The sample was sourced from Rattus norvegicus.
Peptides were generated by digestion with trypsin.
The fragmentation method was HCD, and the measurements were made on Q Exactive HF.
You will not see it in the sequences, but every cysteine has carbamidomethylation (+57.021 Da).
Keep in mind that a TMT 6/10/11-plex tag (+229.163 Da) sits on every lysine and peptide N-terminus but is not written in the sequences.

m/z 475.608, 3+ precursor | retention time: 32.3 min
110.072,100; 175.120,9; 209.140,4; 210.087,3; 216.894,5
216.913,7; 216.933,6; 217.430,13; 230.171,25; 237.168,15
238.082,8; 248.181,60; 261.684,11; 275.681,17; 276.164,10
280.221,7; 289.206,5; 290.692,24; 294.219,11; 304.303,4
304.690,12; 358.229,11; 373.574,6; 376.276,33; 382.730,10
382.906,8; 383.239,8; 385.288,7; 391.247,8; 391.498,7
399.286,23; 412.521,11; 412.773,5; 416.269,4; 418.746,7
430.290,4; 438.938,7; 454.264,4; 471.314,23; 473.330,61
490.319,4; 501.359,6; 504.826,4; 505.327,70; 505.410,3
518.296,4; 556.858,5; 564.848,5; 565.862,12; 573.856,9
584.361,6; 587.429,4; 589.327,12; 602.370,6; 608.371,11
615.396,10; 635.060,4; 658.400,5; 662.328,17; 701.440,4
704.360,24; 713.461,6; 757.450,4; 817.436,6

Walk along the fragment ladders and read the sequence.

Precursor (3+) at m/z 475.608: neutral mass 1423.802 Da.

y ions: C-terminus first, starting mass water plus a proton (19.018):
y1 175.120: +156.102 = R
y2 276.164: +101.044 = T
y4 518.296: +242.132 = a gap consistent with E + L/I
y5 589.327: +71.031 = A
y6 704.360: +115.033 = D
y7 817.436: +113.076 = L/I
Step from the final y ion to the whole peptide (MH+): 607.37 = a gap (residues unknown)

b series from the N-terminal end, starting value H+ (1.007):
b1 358.229: +357.222 = Q with the terminal +229.16
b2 471.314: +113.085 = L/I
b3 608.371: +137.057 = H

That gives QLHLDA[gap 242.132]TR; these steps do not settle the rest. L = Leu or Ile.

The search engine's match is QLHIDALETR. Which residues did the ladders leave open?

LE weighs 242.127, for the gap of 242.132.
The peptide's calculated mass is 1423.799 Da.

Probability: 99%
Identified fragments:
110.072 → immonium H
230.171 → intact tag
704.360 → y(6)
471.314 → b(2)
304.690 → b(3)++
589.327 → y(5)
358.229 → b(1)
608.371 → b(3)
276.164 → y(2)
175.120 → y(1)
418.746 → b(5)++
817.436 → y(7)
454.264 → b(6)++
518.296 → y(4)